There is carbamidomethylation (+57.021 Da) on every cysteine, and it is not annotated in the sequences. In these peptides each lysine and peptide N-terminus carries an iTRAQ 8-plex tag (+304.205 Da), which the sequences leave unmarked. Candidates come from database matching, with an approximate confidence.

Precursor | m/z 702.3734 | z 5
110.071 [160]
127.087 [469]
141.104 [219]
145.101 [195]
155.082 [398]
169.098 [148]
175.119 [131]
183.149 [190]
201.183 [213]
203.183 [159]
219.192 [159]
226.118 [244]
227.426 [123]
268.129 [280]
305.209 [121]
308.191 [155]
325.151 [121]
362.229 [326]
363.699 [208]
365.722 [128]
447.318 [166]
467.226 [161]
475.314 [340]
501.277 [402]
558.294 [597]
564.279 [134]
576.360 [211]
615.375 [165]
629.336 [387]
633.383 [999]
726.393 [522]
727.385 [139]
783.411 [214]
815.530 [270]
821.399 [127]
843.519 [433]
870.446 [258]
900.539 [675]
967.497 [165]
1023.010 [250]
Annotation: y(1)+ +R (175.119) | y(5)+ (501.277) | y(6)+ +G (558.294) | y(7)+ +A (629.336) | y(8)+ +P (726.393) | y(8)++ (363.699) | y(9)+ +G (783.411) | y(10)+ +S (870.446) | y(11)+ +P (967.497) | b(1)+ +G (362.229) | b(2)+ +L (475.314) | b(3)+ +T (576.360) | b(4)+ +G (633.383) | b(6)+ +PI (843.519) | b(7)+ +G (900.539) | b(4)-H2O+ (615.375) | a(2)+ (447.318) | a(6)+ (815.530) | internal GP-CO (127.087) | internal PA-CO (141.104) | internal GP (155.082) | internal PA (169.098) | internal GPA (226.118) | internal P[Oxidation]GP (268.129) | internal P[Oxidation]GPAGA (467.226)
Best match: GLTGPIGP[Oxidation]P[Oxidation]GPAGAP[Oxidation]GDKGETGPSGPAGPTGAR
Match probability: 15%
Runners-up: GLTGPIGPP[Oxidation]GP[Oxidation]AGAP[Oxidation]GDKGETGPSGPAGPTGAR, probability 15%; GLTGPIGPP[Oxidation]GPAGAP[Oxidation]GDKGETGP[Oxidation]SGPAGPTGAR, probability 5%
Observed mass: 3506.831 Da

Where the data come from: The sample analysed here came from Capra hircus. The digesting enzyme was trypsin. Instrument: Q Exactive HF.